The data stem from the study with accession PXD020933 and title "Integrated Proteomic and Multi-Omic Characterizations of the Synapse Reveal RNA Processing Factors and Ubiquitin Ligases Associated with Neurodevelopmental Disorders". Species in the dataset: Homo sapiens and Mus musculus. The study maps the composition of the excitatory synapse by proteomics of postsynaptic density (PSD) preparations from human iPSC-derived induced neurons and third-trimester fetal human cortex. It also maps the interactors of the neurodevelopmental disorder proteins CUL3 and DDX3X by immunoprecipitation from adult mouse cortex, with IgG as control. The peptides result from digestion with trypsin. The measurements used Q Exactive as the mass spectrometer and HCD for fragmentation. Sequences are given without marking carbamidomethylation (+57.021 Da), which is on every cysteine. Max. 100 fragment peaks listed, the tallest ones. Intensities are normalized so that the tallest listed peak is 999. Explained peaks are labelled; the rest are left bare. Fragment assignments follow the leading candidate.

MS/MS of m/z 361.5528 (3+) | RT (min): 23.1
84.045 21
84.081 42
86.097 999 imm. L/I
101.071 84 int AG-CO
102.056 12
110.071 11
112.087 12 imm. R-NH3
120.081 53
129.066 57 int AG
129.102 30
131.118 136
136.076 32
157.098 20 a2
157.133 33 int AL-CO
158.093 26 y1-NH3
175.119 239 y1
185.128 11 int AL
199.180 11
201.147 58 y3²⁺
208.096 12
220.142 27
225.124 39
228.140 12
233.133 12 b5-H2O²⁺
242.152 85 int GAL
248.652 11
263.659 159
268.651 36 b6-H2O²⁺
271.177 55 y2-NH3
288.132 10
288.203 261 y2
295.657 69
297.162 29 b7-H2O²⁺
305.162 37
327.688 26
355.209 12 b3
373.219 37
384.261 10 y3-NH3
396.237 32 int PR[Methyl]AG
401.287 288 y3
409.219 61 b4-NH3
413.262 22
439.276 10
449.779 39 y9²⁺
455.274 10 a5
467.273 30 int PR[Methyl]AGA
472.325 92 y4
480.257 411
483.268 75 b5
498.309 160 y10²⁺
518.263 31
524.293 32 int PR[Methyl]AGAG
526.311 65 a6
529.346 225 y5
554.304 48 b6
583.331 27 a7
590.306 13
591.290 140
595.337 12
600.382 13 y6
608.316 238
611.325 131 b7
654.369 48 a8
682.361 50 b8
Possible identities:
- SPR[Methyl]AGAGALLR (0.90)
Monoisotopic mass: 1081.6356 Da | Precursor error: +0.9 ppm | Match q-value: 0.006 | From protein: Peripherin (PRPH, P41219) | Location: 62-72 | Taxon: Homo sapiens | Stretches of unproven order: A4-G5